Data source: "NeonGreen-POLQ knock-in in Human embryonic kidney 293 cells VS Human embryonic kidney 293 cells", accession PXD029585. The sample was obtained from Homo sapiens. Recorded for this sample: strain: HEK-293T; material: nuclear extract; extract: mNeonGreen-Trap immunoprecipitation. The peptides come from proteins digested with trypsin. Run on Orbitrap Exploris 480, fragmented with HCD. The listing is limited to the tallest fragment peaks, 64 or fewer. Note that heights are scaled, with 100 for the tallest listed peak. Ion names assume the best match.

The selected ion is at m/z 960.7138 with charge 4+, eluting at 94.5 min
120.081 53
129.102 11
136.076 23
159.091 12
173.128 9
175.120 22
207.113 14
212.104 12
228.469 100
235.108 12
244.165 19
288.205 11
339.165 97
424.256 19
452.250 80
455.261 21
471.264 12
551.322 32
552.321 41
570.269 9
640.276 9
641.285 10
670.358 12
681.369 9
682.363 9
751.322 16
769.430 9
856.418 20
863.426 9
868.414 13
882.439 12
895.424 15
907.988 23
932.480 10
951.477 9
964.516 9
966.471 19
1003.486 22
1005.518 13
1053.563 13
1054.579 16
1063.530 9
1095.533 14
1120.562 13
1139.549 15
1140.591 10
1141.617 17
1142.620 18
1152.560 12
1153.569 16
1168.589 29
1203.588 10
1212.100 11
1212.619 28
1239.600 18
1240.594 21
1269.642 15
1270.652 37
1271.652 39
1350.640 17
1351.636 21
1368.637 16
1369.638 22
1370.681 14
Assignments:
244.165  y2
455.261  y4
670.358  y6
856.418  y8
1003.486  y9
1005.518  y17(2+)
1168.589  y20(2+)
1212.100  y21(2+)
235.108  b2
863.426  b8
1139.549  b10
570.269  b10(2+)
129.102  y1-H2O
1212.619  y11-H2O
1203.588  y21-NH3(2+)
207.113  a2
120.081  imm(F)
136.076  imm(Y)
Leading candidate: YASIEKNGEFFMSPNDFVTRYLNIFGESQPNPK
Est. probability: 0.90
Modifications: none | Monoisotopic mass: 3838.8301 Da | Intensity explained: 25% | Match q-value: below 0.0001 | Protein: Electrogenic aspartate/glutamate antiporter SLC25A13, mitochondrial (SLC25A13, Q9UJS0)